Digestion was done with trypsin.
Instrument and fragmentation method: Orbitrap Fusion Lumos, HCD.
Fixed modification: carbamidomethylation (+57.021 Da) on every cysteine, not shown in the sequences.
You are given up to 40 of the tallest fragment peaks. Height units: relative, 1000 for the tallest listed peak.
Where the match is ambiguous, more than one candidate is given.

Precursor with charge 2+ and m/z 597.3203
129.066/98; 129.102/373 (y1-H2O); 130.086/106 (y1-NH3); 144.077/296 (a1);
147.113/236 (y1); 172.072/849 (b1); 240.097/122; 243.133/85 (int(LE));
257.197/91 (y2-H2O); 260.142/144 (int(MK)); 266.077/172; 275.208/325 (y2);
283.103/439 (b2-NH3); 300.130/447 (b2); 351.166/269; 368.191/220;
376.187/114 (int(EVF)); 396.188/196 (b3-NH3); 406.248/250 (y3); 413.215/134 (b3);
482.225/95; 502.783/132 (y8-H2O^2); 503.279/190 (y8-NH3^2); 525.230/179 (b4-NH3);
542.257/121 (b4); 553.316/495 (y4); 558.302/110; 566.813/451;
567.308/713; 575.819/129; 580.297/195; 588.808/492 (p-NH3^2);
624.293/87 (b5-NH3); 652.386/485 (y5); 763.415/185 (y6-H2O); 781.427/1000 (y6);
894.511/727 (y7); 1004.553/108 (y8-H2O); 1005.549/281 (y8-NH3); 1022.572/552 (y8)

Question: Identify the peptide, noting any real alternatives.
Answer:
- [+43.0058]-QQLEVFMKK | 90%

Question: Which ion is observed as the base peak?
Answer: That peak, m/z 781.427, is y6: the last 6 residues (EVFMKK), charge 1+.

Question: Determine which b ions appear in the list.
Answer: b1, b2, b3 and b4.

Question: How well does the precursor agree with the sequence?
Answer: The error is -1.2 ppm relative to the theoretical m/z of 597.3210.